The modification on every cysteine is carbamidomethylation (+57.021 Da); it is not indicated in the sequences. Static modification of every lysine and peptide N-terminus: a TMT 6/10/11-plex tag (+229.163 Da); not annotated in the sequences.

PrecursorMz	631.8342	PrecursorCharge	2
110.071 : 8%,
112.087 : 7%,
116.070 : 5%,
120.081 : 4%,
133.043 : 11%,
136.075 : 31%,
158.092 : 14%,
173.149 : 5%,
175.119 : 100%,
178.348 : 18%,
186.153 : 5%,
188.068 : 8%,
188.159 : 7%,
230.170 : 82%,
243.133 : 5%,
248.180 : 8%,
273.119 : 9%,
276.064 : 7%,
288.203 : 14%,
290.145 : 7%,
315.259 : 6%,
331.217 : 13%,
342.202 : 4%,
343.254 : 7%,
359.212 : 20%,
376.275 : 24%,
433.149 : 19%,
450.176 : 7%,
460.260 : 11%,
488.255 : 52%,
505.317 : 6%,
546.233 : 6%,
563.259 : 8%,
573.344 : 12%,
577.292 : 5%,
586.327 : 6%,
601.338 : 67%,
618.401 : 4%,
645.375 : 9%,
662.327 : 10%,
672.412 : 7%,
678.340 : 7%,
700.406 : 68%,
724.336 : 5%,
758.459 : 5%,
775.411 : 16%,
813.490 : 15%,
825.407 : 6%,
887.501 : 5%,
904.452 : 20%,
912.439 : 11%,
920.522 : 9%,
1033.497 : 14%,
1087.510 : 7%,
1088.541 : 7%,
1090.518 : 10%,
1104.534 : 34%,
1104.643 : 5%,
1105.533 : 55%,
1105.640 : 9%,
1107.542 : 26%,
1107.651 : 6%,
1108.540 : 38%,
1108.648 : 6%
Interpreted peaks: 175.119 y1, 290.145 y2, 450.176 y3, 563.259 y4, 662.327 y5, 775.411 y6, 904.452 y7, 359.212 b1, 488.255 b2, 601.338 b3, 700.406 b4, 813.490 b5, 1088.541 b7, 158.092 y1-17, 273.119 y2-17, 433.149 y3-17, 546.233 y4-17, 331.217 a1, 460.260 a2, 573.344 a3, 672.412 a4, 243.133 internal EI, 276.064 internal CD, 342.202 internal EIV, 112.087 imm. R-17, 133.043 imm. C(cam), 230.170 cleaved tag
Candidate: EEIVICDR, very high, 99%
Modifications: only the fixed ones
Elemental formula: C50[13C]4H92N13[15N]O18S
Explained intensity: 58%
Bond coverage: 7 of 7
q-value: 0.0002
Protein: Ubiquilin-4 (UBQLN4, Q9NRR5)
Protein positions: 24-31
Precursor neutral mass: 1261.654 Da
Residues the ladder does not order: none

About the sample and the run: The study's record names Homo sapiens and Mus musculus. Sample conditions: material: patient-derived xenograft tumor; clinical group: ER-positive breast cancer; fraction: 05. Protease used: trypsin. Precursors were fragmented using HCD; instrument: LTQ Orbitrap.